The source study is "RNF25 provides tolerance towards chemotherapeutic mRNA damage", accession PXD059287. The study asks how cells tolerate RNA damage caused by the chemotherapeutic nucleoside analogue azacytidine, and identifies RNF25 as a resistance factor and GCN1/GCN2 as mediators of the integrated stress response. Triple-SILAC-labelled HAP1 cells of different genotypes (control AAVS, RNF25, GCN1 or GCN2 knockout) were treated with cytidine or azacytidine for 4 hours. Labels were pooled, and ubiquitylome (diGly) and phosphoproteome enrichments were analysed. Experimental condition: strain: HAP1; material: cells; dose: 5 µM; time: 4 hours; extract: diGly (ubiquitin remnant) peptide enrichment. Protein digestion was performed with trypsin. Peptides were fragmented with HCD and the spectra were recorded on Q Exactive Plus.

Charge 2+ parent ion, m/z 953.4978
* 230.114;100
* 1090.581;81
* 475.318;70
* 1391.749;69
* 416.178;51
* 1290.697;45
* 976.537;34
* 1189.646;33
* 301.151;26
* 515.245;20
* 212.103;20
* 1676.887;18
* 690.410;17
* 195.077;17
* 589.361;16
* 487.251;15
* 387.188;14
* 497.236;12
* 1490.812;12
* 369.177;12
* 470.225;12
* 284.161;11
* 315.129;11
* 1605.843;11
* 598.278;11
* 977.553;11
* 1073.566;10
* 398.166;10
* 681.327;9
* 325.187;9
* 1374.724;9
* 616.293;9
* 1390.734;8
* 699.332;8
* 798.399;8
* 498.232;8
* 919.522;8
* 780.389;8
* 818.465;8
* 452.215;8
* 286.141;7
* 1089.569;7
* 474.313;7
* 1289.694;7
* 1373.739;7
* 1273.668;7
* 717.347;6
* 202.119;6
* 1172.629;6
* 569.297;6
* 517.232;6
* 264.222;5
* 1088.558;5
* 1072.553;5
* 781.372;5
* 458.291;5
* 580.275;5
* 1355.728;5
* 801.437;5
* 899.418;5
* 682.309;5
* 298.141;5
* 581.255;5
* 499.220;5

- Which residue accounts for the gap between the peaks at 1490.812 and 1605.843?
  The distance between the peaks is 115.031, which fits the residue mass of aspartate (D), 115.027.

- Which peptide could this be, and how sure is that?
  TQADVTTVNGTQTNPNIK[+4.0251] (confidence 99%)

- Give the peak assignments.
  264.222 y2; 475.318 y4; 589.361 y5; 690.410 y6; 818.465 y7; 919.522 y8; 976.537 y9; 1090.581 y10; 1189.646 y11; 1290.697 y12; 1391.749 y13; 1490.812 y14; 1605.843 y15; 1676.887 y16; 230.114 b2; 301.151 b3; 416.178 b4; 515.245 b5; 616.293 b6; 717.347 b7; 458.291 y4-NH3; 801.437 y7-NH3; 1172.629 y11-NH3; 1273.668 y12-NH3; 1373.739 y13-H2O; 1374.724 y13-NH3; 212.103 b2-H2O; 398.166 b4-H2O; 497.236 b5-H2O; 598.278 b6-H2O; 699.332 b7-H2O; 798.399 b8-H2O; 202.119 a2; 487.251 a5; 286.141 int(ADV); 315.129 int(QAD); 325.187 int(PNI); 387.188 int(ADVT)

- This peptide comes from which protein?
  Cytoskeleton-associated protein 2-like (CKAP2L, Q8IYA6), residues 439 to 456.